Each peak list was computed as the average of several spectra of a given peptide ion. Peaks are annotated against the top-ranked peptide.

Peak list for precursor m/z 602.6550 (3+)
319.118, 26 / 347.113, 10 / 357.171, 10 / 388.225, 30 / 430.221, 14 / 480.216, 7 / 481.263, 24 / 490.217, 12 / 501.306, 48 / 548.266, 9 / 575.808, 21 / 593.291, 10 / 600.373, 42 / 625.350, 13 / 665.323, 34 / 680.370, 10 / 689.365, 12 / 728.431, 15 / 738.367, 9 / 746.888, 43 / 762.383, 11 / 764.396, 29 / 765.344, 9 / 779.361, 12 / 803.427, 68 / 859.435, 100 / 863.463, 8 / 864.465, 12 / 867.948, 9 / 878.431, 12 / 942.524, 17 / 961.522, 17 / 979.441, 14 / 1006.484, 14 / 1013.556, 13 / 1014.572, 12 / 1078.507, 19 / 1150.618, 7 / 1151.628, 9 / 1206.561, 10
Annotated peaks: 388.225 = y4, 501.306 = y5 +L, 600.373 = y6 +V, 728.431 = y7 +Q, 942.524 = y9 +DV, 1013.556 = y10 +A, 1150.618 = y11 +H, 575.808 = y11++, 625.350 = y12++ +V, 689.365 = y13++ +Q, 746.888 = y14++ +D, 803.427 = y15++ +I, 867.948 = y16++ +E, 979.441 = b9, 490.217 = b9++, 1078.507 = b10 +V, 1206.561 = b11 +Q, 680.370 = y13-H2O++, 738.367 = y14-NH3++, 859.435 = y16-NH3++, 357.171 = internal-IDQ, 480.216 = internal-DQVH, 1014.572 = y10 isotope, 1151.628 = y11 isotope
Peptide: AEIDQVHADVQVLAAAR 0.99
Matched intensity: 69%
Cleavages seen: 13 of 16
Residues the ladder does not order: A14-R17

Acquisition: Sample organism: Zea mays. Fragmentation was carried out by CID.